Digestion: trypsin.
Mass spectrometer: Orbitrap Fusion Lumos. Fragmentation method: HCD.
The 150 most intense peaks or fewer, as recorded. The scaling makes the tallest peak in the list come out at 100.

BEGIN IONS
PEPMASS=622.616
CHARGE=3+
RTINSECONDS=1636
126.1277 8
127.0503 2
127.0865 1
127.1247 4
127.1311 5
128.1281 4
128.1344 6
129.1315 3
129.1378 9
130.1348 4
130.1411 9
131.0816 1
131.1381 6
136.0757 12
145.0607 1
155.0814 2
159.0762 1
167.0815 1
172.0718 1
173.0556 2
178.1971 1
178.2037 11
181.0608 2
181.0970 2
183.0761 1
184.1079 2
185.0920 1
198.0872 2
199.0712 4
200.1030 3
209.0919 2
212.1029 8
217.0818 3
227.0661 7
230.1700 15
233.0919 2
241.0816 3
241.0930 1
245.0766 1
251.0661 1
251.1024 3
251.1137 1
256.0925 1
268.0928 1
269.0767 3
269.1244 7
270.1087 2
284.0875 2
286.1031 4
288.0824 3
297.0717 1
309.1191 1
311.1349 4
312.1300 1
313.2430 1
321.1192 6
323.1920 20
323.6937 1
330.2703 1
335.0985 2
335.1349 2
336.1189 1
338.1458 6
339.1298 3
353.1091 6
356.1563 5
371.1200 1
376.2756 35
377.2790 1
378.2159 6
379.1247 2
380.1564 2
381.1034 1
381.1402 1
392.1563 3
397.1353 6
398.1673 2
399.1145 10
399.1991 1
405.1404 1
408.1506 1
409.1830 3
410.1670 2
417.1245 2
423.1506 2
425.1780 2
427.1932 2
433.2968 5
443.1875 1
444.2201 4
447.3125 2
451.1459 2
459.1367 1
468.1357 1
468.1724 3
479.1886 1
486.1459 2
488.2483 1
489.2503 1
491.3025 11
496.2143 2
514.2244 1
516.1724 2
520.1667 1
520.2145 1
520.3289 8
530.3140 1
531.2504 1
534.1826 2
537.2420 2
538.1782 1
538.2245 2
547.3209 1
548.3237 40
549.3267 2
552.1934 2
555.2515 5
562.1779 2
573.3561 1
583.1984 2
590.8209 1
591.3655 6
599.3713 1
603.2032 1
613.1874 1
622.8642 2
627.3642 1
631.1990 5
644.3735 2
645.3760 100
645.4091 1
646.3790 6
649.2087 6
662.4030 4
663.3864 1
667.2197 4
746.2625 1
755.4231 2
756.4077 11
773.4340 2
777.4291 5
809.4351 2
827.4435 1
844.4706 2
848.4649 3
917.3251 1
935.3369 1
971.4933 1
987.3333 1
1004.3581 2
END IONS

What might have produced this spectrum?
EDGDYSPNGSAQPGDK[TMT6plex]
Confidence in the match: very high, 99%

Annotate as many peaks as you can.
126.13 reporter | 127.05 internal GS-H2O | 127.09 internal PG-CO | 127.12 reporter | 127.13 reporter | 128.13 reporter | 128.13 reporter | 129.13 reporter | 129.14 reporter | 130.13 reporter | 130.14 reporter | 131.08 internal SA-CO | 131.14 reporter | 136.08 imm. Y | 145.06 internal GS | 155.08 internal PG | 159.08 internal SA | 167.08 internal SP-H2O | 172.07 internal NG | 173.06 internal DG | 184.11 internal PN-CO | 185.09 internal SP | 200.10 internal AQ | 212.10 internal PN | 217.08 a2+ | 227.07 b2-H2O+ | 230.17 intact tag | 233.09 internal YS-H2O | 245.08 b2+ | 251.10 internal YS | 269.12 internal PNG | 270.11 internal PGD | 284.09 b3-H2O+ | 288.08 internal DGD | 323.19 y4++ | 323.69 y4++ iso1 | 336.12 internal GDY | 356.16 internal SPNG | 376.28 y1+ | 377.28 y1+ iso1 | 378.22 y5-H2O++ | 398.17 internal QPGD | 399.11 b4-H2O+ | 417.12 b4+ | 423.15 internal GDYS | 427.19 internal PNGSA | 451.15 internal DGDY | 491.30 y2+ | 530.31 y3-H2O+ | 548.32 y3+ | 549.33 y3+ iso1 | 555.25 internal PNGSAQ | 562.18 b5-H2O+ | 627.36 y4-H2O+ | 645.38 y4+ | 646.38 y4+ iso1 | 649.21 b6-H2O+ | 667.22 b6+ | 746.26 b7-H2O+ | 755.42 y5-H2O+ | 756.41 y5-NH3+ | 773.43 y5+ | 827.44 y6-NH3+ | 844.47 y6+ | 917.33 b9-H2O+ | 935.34 b9+ | 971.49 y8-NH3+ | 1004.36 b10-H2O+

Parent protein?
2-oxoadipate dehydrogenase complex component E1 (Dhtkd1, A2ATU0), residues 310 to 325.